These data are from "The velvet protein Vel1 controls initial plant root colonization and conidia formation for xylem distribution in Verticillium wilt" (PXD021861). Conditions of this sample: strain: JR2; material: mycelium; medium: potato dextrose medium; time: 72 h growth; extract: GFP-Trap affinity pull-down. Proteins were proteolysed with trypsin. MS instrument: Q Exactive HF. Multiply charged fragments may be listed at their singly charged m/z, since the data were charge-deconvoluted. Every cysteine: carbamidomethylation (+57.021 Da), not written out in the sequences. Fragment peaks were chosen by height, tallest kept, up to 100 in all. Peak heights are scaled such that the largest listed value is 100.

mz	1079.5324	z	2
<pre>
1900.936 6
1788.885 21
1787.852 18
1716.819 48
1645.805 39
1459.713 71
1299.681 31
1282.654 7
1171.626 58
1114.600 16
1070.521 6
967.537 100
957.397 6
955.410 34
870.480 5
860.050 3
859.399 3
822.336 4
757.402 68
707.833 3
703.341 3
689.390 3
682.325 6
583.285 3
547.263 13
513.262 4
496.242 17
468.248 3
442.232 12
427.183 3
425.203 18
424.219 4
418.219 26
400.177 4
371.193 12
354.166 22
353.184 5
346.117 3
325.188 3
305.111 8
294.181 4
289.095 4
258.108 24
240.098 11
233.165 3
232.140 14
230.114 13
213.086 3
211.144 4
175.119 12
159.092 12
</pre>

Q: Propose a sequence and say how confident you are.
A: QEIAAWCQGFPLPIEGWR
Est. probability: 0.99
Close rivals: none

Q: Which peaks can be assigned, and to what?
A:
m/z 159.092: imm. W
m/z 175.119: y1
m/z 211.144: int(PL)
m/z 230.114: a2
m/z 240.098: b2-H2O
m/z 258.108: b2
m/z 289.095: int(CQ)
m/z 346.117: int(CQG)
m/z 353.184: b3-H2O
m/z 354.166: b3-NH3
m/z 371.193: b3
m/z 418.219: y3
m/z 424.219: b4-H2O
m/z 425.203: b4-NH3
m/z 442.232: b4
m/z 496.242: b5-NH3
m/z 513.262: b5
m/z 547.263: y4
m/z 583.285: int(PIEGW)
m/z 682.325: b6-NH3
m/z 757.402: y6
m/z 870.480: y7
m/z 967.537: y8
m/z 1070.521: p-H2O^2
m/z 1114.600: y9
m/z 1171.626: y10
m/z 1282.654: y11-NH3
m/z 1299.681: y11
m/z 1459.713: y12
m/z 1645.805: y13
m/z 1716.819: y14
m/z 1787.852: y15
m/z 1900.936: y16

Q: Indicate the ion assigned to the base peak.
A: The peak at m/z 967.537 is the ion y8, which here means the last 8 residues (PLPIEGWR), charge 1+.

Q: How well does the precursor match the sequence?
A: Calc. m/z 1079.5306, error +1.7 ppm.

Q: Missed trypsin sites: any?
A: Missed sites: 0.